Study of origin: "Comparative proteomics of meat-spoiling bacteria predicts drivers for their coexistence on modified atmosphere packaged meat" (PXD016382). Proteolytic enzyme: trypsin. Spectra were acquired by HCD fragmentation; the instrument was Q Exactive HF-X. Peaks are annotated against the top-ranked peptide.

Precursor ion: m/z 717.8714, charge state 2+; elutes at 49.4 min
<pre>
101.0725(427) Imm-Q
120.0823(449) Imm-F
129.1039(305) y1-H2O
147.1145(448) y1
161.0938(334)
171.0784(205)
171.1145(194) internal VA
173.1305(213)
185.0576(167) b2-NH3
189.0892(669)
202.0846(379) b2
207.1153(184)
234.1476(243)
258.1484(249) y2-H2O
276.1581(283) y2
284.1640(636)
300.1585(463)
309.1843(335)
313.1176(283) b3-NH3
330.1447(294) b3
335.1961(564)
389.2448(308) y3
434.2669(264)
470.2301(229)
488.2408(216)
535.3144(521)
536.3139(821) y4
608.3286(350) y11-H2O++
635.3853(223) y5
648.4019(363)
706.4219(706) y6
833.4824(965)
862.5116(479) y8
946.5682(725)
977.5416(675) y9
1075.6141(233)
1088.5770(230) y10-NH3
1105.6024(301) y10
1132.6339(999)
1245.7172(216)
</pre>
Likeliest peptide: SNQQDGVAVFLEK
ID confidence: 0.99
Share of listed intensity explained: 47% | From protein: HAD family phosphatase (KII88_00405, A0AB35FWC4) | Position in protein: 256-268 | Protein's organism: Leuconostoc gelidum | Neutral mass: 1433.728 Da | Order not fixed by the main ion series: S1-N2, G6-V7